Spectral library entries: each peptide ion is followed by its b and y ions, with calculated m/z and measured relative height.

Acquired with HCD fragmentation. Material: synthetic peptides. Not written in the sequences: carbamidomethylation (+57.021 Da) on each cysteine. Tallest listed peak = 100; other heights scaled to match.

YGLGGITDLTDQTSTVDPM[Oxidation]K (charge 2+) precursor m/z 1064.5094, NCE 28
1737.821 : 10 (y16)
1737.818 : 10 (b17)
1680.800 : 3 (y15)
1622.791 : 2 (b16)
1567.716 : 31 (y14)
1523.722 : 2 (b15)
1466.668 : 17 (y13)
1351.641 : 13 (y12)
1335.643 : 3 (b13)
1238.557 : 30 (y11)
1234.595 : 3 (b12)
1137.509 : 20 (y10)
1106.536 : 6 (b11)
1022.482 : 8 (y9)
991.509 : 6 (b10)
954.467 : 3 (y18²⁺)
897.925 : 3 (y17²⁺)
894.424 : 10 (y8)
890.462 : 9 (b9)
793.376 : 13 (y7)
784.361 : 2 (y14²⁺)
777.378 : 16 (b8)
706.344 : 8 (y6)
662.351 : 8 (b7)
605.296 : 7 (y5)
561.303 : 21 (b6)
506.228 : 35 (y4)
448.219 : 18 (b5)
391.201 : 100 (y3)
391.198 : 100 (b4)
334.176 : 4 (b3)
294.148 : 5 (y2)
221.092 : 8 (b2)
147.113 : 3 (y1)

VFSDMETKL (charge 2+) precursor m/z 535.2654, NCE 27
970.455 : 27 (y8)
938.429 : 1 (b8)
823.387 : 100 (y7)
810.334 : 1 (b7)
736.355 : 9 (y6)
709.286 : 1 (b6)
621.328 : 9 (y5)
580.244 : 1 (b5)
490.287 : 4 (y4)
485.731 : 6 (y8²⁺)
469.718 : 1 (b8²⁺)
449.203 : 2 (b4)
412.197 : 1 (y7²⁺)
361.245 : 9 (y3)
334.176 : 3 (b3)
311.167 : 1 (y5²⁺)
260.197 : 7 (y2)
247.144 : 33 (b2)
132.102 : 2 (y1)

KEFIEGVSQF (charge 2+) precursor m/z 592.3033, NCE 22
1018.520 : 43 (b9)
926.462 : 2 (y8)
890.462 : 28 (b8)
803.430 : 100 (b7)
779.393 : 3 (y7)
704.361 : 17 (b6)
666.309 : 13 (y6)
647.340 : 25 (b5)
537.267 : 9 (y5)
518.297 : 22 (b4)
509.764 : 7 (b9²⁺)
480.245 : 1 (y4)
445.735 : 9 (b8²⁺)
405.213 : 6 (b3)
402.219 : 12 (b7²⁺)
381.177 : 36 (y3)
352.684 : 1 (b6²⁺)
294.145 : 14 (y2)
258.145 : 3 (b2)
166.086 : 39 (y1)